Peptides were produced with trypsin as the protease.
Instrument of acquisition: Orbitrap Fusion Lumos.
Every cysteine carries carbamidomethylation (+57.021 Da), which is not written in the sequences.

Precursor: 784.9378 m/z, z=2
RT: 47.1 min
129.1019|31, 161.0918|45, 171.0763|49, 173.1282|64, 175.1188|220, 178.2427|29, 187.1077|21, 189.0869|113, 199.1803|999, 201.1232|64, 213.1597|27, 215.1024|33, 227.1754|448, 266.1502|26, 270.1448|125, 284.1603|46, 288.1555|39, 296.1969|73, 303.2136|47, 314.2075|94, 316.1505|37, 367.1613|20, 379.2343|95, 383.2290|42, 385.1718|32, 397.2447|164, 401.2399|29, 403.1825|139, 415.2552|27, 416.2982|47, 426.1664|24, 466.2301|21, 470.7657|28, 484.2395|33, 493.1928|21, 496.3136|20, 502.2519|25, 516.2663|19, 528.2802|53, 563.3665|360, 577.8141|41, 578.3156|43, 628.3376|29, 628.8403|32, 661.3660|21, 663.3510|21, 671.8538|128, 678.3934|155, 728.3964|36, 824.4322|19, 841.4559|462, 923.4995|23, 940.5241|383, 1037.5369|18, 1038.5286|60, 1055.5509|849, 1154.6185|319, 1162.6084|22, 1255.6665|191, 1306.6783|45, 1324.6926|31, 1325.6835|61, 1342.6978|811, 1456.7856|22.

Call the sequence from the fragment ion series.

The precursor at m/z 784.9378 with charge 2+ has a neutral mass of 1567.861 Da.

y ions in order from the C-terminus, measured from water plus a proton (19.018):
y1 175.1188: +156.1010 = R
y2 303.2136: +128.0948 = K
y3 416.2982: +113.0846 = L/I
y4 563.3665: +147.0683 = F
y5 678.3934: +115.0269 = D
y6 841.4559: +163.0625 = Y
y7 940.5241: +99.0682 = V
y8 1055.5509: +115.0268 = D
y9 1154.6185: +99.0676 = V
y10 1255.6665: +101.0480 = T
y11 1342.6978: +87.0313 = S
Subtract the last y ion from the whole peptide (MH+): 226.17 = a mass that would fit L/I + L/I

b ladder (N-terminus first), start = proton (1.007):
b2 227.1754: +226.1681 = a mass that would fit L/I + L/I
b3 314.2075: +87.0321 = S
b4 415.2552: +101.0477 = T

Sequence with mass gaps: (226.1681 Da)STVDVYDFLKR. Any L could be I.

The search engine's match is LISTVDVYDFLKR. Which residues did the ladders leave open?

Gap 226.1681 -> LI (226.168)
Calculated mass 1567.861 Da; observed 1567.861 Da.

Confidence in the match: 99%
Matched peaks: int ST-CO (161.09) | int ST-H2O (171.08) | int IS-CO (173.13) | y1 (175.12) | int VD-CO (187.11) | int ST (189.09) | a2 (199.18) | int IS (201.12) | int VD (215.10) | b2 (227.18) | int STV-H2O (270.14) | int STV (288.16) | b3-H2O (296.20) | y2 (303.21) | b3 (314.21) | int TVD (316.15) | b4-H2O (397.24) | int ISTV (401.24) | int STVD (403.18) | b4 (415.26) | y3 (416.30) | int YDF (426.17) | y7++ (470.77) | int DVYD (493.19) | b5-H2O (496.31) | y8++ (528.28) | y4 (563.37) | y9++ (577.81) | y9++ isotope (578.32) | y10++ (628.34) | y10++ isotope (628.84) | y5-NH3 (661.37) | y11++ (671.85) | y5 (678.39) | y12++ (728.40) | y6-NH3 (824.43) | y6 (841.46) | y7-NH3 (923.50) | y7 (940.52) | y8-H2O (1037.54) | y8-NH3 (1038.53) | y8 (1055.55) | y9 (1154.62) | y10 (1255.67) | y11-H2O (1324.69) | y11-NH3 (1325.68) | y11 (1342.70)